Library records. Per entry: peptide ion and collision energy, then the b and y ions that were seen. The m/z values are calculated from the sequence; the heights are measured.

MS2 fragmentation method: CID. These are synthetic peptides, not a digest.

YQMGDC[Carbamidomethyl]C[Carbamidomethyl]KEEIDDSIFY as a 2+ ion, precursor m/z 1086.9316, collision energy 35
m/z:329.150, relInt:13, ann:y2
m/z:423.170, relInt:5, ann:b3
m/z:442.234, relInt:2, ann:y3
m/z:480.191, relInt:2, ann:b4
m/z:522.191, relInt:1, ann:b8(2+)
m/z:529.266, relInt:4, ann:y4
m/z:586.712, relInt:2, ann:b9(2+)
m/z:595.218, relInt:12, ann:b5
m/z:644.293, relInt:3, ann:y5
m/z:651.233, relInt:3, ann:b10(2+)
m/z:707.775, relInt:7, ann:b11(2+)
m/z:709.811, relInt:1, ann:y11(2+)
m/z:755.249, relInt:10, ann:b6
m/z:759.320, relInt:11, ann:y6
m/z:765.289, relInt:15, ann:b12(2+)
m/z:822.802, relInt:39, ann:b13(2+)
m/z:866.318, relInt:76, ann:b14(2+)
m/z:872.404, relInt:9, ann:y7
m/z:875.850, relInt:6, ann:y14(2+)
m/z:915.279, relInt:41, ann:b7
m/z:922.860, relInt:100, ann:b15(2+)
m/z:941.371, relInt:22, ann:y15(2+)
m/z:996.395, relInt:90, ann:b16(2+)
m/z:1001.446, relInt:6, ann:y8
m/z:1005.400, relInt:5, ann:y16(2+)
m/z:1043.374, relInt:18, ann:b8
m/z:1130.489, relInt:2, ann:y9
m/z:1172.417, relInt:16, ann:b9
m/z:1258.584, relInt:6, ann:y10
m/z:1301.459, relInt:31, ann:b10
m/z:1414.544, relInt:70, ann:b11
m/z:1418.614, relInt:4, ann:y11
m/z:1529.571, relInt:20, ann:b12
m/z:1578.645, relInt:9, ann:y12
m/z:1644.597, relInt:18, ann:b13
m/z:1693.672, relInt:2, ann:y13
m/z:1731.630, relInt:13, ann:b14
m/z:1750.693, relInt:8, ann:y14
m/z:1844.714, relInt:21, ann:b15
m/z:1881.734, relInt:6, ann:y15
m/z:1991.782, relInt:1, ann:b16

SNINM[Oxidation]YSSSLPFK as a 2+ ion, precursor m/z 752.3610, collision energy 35
m/z:294.181, relInt:6, ann:y2
m/z:315.166, relInt:6, ann:b3
m/z:383.211, relInt:1, ann:y7(2+)
m/z:391.234, relInt:100, ann:y3
m/z:429.209, relInt:3, ann:b4
m/z:504.318, relInt:17, ann:y4
m/z:538.260, relInt:3, ann:y9(2+)
m/z:576.245, relInt:13, ann:b5
m/z:591.350, relInt:9, ann:y5
m/z:595.282, relInt:10, ann:y10(2+)
m/z:651.824, relInt:36, ann:y11(2+)
m/z:678.382, relInt:20, ann:y6
m/z:708.845, relInt:7, ann:y12(2+)
m/z:739.308, relInt:10, ann:b6
m/z:765.414, relInt:29, ann:y7
m/z:826.340, relInt:6, ann:b7
m/z:913.372, relInt:5, ann:b8
m/z:928.477, relInt:30, ann:y8
m/z:1000.404, relInt:8, ann:b9
m/z:1075.513, relInt:15, ann:y9
m/z:1113.488, relInt:38, ann:b10
m/z:1189.556, relInt:44, ann:y10
m/z:1210.541, relInt:2, ann:b11
m/z:1302.640, relInt:4, ann:y11
m/z:1357.609, relInt:5, ann:b12

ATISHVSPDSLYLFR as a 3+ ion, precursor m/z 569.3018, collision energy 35
m/z:173.092, relInt:2, ann:b2
m/z:175.119, relInt:1, ann:y1
m/z:218.139, relInt:1, ann:y3(2+)
m/z:255.637, relInt:1, ann:b5(2+)
m/z:286.176, relInt:2, ann:b3
m/z:299.671, relInt:11, ann:y4(2+)
m/z:305.171, relInt:1, ann:b6(2+)
m/z:322.187, relInt:23, ann:y2
m/z:348.687, relInt:3, ann:b7(2+)
m/z:356.213, relInt:5, ann:y5(2+)
m/z:373.208, relInt:1, ann:b4
m/z:397.214, relInt:1, ann:b8(2+)
m/z:399.729, relInt:5, ann:y6(2+)
m/z:435.271, relInt:52, ann:y3
m/z:454.727, relInt:7, ann:b9(2+)
m/z:457.243, relInt:1, ann:y7(2+)
m/z:505.769, relInt:46, ann:y8(2+)
m/z:510.267, relInt:2, ann:b5
m/z:549.285, relInt:5, ann:y9(2+)
m/z:554.785, relInt:49, ann:b11(2+)
m/z:598.335, relInt:100, ann:y4
m/z:609.336, relInt:5, ann:b6
m/z:636.317, relInt:33, ann:b12(2+)
m/z:667.349, relInt:1, ann:y11(2+)
m/z:692.859, relInt:22, ann:b13(2+)
m/z:696.367, relInt:30, ann:b7
m/z:710.865, relInt:4, ann:y12(2+)
m/z:711.419, relInt:10, ann:y5
m/z:766.393, relInt:3, ann:b14(2+)
m/z:767.407, relInt:24, ann:y13(2+)
m/z:793.420, relInt:1, ann:b8
m/z:798.451, relInt:6, ann:y6
m/z:817.930, relInt:2, ann:y14(2+)
m/z:908.447, relInt:5, ann:b9
m/z:913.478, relInt:1, ann:y7
m/z:995.479, relInt:8, ann:b10
m/z:1010.531, relInt:2, ann:y8
m/z:1097.563, relInt:1, ann:y9
m/z:1108.563, relInt:7, ann:b11
m/z:1196.631, relInt:1, ann:y10
m/z:1271.627, relInt:1, ann:b12

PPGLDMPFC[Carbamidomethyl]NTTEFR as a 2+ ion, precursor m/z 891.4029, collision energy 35
m/z:252.134, relInt:1, ann:b3
m/z:322.187, relInt:14, ann:y2
m/z:365.218, relInt:8, ann:b4
m/z:451.230, relInt:3, ann:y3
m/z:480.245, relInt:52, ann:b5
m/z:552.278, relInt:3, ann:y4
m/z:586.264, relInt:6, ann:y9(2+)
m/z:611.286, relInt:12, ann:b6
m/z:651.784, relInt:3, ann:y10(2+)
m/z:653.325, relInt:5, ann:y5
m/z:708.339, relInt:2, ann:b7
m/z:709.297, relInt:2, ann:y11(2+)
m/z:765.839, relInt:1, ann:y12(2+)
m/z:767.368, relInt:7, ann:y6
m/z:794.350, relInt:1, ann:y13(2+)
m/z:842.877, relInt:66, ann:y14(2+)
m/z:855.407, relInt:7, ann:b8
m/z:927.399, relInt:8, ann:y7
m/z:1015.438, relInt:3, ann:b9
m/z:1074.467, relInt:8, ann:y8
m/z:1129.480, relInt:2, ann:b10
m/z:1171.520, relInt:100, ann:y9
m/z:1230.528, relInt:1, ann:b11
m/z:1302.561, relInt:77, ann:y10
m/z:1331.576, relInt:1, ann:b12
m/z:1417.588, relInt:13, ann:y11
m/z:1460.618, relInt:11, ann:b13
m/z:1530.672, relInt:1, ann:y12
m/z:1587.693, relInt:7, ann:y13
m/z:1607.687, relInt:3, ann:b14
m/z:1684.746, relInt:3, ann:y14

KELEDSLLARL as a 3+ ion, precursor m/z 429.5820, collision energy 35
m/z:132.102, relInt:2, ann:y1
m/z:180.124, relInt:1, ann:y3(2+)
m/z:186.118, relInt:1, ann:b3(2+)
m/z:236.666, relInt:31, ann:y4(2+)
m/z:258.145, relInt:1, ann:b2
m/z:288.203, relInt:6, ann:y2
m/z:293.208, relInt:10, ann:y5(2+)
m/z:308.153, relInt:1, ann:b5(2+)
m/z:336.724, relInt:4, ann:y6(2+)
m/z:351.669, relInt:27, ann:b6(2+)
m/z:359.240, relInt:77, ann:y3
m/z:371.229, relInt:2, ann:b3
m/z:394.237, relInt:29, ann:y7(2+)
m/z:408.211, relInt:37, ann:b7(2+)
m/z:458.759, relInt:1, ann:y8(2+)
m/z:464.753, relInt:51, ann:b8(2+)
m/z:472.324, relInt:100, ann:y4
m/z:500.271, relInt:9, ann:b4
m/z:578.322, relInt:20, ann:b10(2+)
m/z:579.822, relInt:2, ann:y10(2+)
m/z:585.408, relInt:5, ann:y5
m/z:615.298, relInt:5, ann:b5
m/z:672.440, relInt:1, ann:y6
m/z:702.330, relInt:20, ann:b6
m/z:787.467, relInt:1, ann:y7
m/z:815.415, relInt:25, ann:b7
m/z:916.510, relInt:1, ann:y8
m/z:928.499, relInt:1, ann:b8

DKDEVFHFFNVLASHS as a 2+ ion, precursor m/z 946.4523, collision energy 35
m/z:330.141, relInt:7, ann:y3
m/z:359.156, relInt:3, ann:b3
m/z:401.178, relInt:9, ann:y4
m/z:488.199, relInt:3, ann:b4
m/z:509.735, relInt:1, ann:b8(2+)
m/z:511.259, relInt:1, ann:y9(2+)
m/z:514.262, relInt:12, ann:y5
m/z:579.788, relInt:2, ann:y10(2+)
m/z:583.269, relInt:1, ann:b9(2+)
m/z:587.267, relInt:9, ann:b5
m/z:613.330, relInt:7, ann:y6
m/z:640.291, relInt:2, ann:b10(2+)
m/z:653.322, relInt:3, ann:y11(2+)
m/z:689.825, relInt:4, ann:b11(2+)
m/z:702.857, relInt:3, ann:y12(2+)
m/z:727.373, relInt:14, ann:y7
m/z:734.336, relInt:12, ann:b6
m/z:746.367, relInt:4, ann:b12(2+)
m/z:767.378, relInt:16, ann:y13(2+)
m/z:781.886, relInt:5, ann:b13(2+)
m/z:824.891, relInt:17, ann:y14(2+)
m/z:825.402, relInt:17, ann:b14(2+)
m/z:871.394, relInt:42, ann:b7
m/z:874.442, relInt:27, ann:y8
m/z:888.939, relInt:56, ann:y15(2+)
m/z:893.931, relInt:100, ann:b15(2+)
m/z:1018.463, relInt:22, ann:b8
m/z:1021.510, relInt:29, ann:y9
m/z:1158.569, relInt:40, ann:y10
m/z:1165.531, relInt:12, ann:b9
m/z:1279.574, relInt:8, ann:b10
m/z:1305.637, relInt:35, ann:y11
m/z:1378.643, relInt:18, ann:b11
m/z:1404.706, relInt:7, ann:y12
m/z:1491.727, relInt:18, ann:b12
m/z:1533.749, relInt:3, ann:y13
m/z:1562.764, relInt:21, ann:b13
m/z:1648.775, relInt:2, ann:y14
m/z:1649.796, relInt:14, ann:b14

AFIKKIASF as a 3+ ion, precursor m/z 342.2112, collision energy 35
m/z:166.086, relInt:12, ann:y1
m/z:219.113, relInt:21, ann:b2
m/z:253.118, relInt:2, ann:y2
m/z:283.171, relInt:1, ann:y5(2+)
m/z:294.697, relInt:1, ann:b5(2+)
m/z:324.155, relInt:45, ann:y3
m/z:351.239, relInt:1, ann:b6(2+)
m/z:386.758, relInt:1, ann:b7(2+)
m/z:403.760, relInt:100, ann:y7(2+)
m/z:430.274, relInt:11, ann:b8(2+)
m/z:477.295, relInt:43, ann:y8(2+)
m/z:565.334, relInt:1, ann:y5
m/z:693.429, relInt:1, ann:y6